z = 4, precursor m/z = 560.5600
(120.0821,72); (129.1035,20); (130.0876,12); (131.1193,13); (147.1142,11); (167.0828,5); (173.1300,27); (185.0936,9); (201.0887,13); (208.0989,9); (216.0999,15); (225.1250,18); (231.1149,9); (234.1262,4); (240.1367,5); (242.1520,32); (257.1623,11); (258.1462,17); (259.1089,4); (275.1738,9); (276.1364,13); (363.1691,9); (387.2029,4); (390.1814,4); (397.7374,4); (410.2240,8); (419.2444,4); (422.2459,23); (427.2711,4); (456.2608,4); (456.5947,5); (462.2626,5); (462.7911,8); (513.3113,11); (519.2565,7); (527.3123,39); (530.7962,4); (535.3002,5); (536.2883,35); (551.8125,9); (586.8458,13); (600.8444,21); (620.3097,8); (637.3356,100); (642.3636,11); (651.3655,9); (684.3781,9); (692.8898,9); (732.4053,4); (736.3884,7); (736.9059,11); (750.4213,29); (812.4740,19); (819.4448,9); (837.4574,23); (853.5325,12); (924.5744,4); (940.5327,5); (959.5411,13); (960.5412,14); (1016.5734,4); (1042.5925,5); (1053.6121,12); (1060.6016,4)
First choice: IQKDRLVAEFTTSLTNFQK
Match probability: 0.99
Modifications: none
Elemental formula: C100H163N27O31
Calculated mass: 2238.2008 Da
Bonds covered: 13 of 18
Taxon: Homo sapiens
Neutral mass: 2238.211 Da
Order not shown by the fragments: I1-Q2, K3-V7
Fragment assignments: 120.0821 (immonium F); 129.1035 (y1-H2O); 130.0876 (y1-NH3); 147.1142 (y1); 201.0887 (int AE); 216.0999 (int TN); 225.1250 (b2-NH3); 242.1520 (b2); 257.1623 (y2-H2O); 258.1462 (y2-NH3); 275.1738 (y2); 276.1364 (int FQ); 363.1691 (int TNF); 390.1814 (int NFQ); 410.2240 (y7-H2O++); 422.2459 (y3); 427.2711 (b7++); 462.7911 (b8++); 519.2565 (y4-NH3); 527.3123 (b9++); 536.2883 (y4); 600.8444 (b10++); 620.3097 (y5-NH3); 637.3356 (y5); 642.3636 (b11-H2O++); 651.3655 (b11++); 692.8898 (b12-H2O++); 732.4053 (y6-H2O); 736.9059 (b13-NH3++); 750.4213 (y6); 819.4448 (y7-H2O); 837.4574 (y7); 853.5325 (b7); 924.5744 (b8); 1053.6121 (b9)

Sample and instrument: The analysed material came from Homo sapiens. Digestion protease: trypsin. The method of fragmentation was HCD.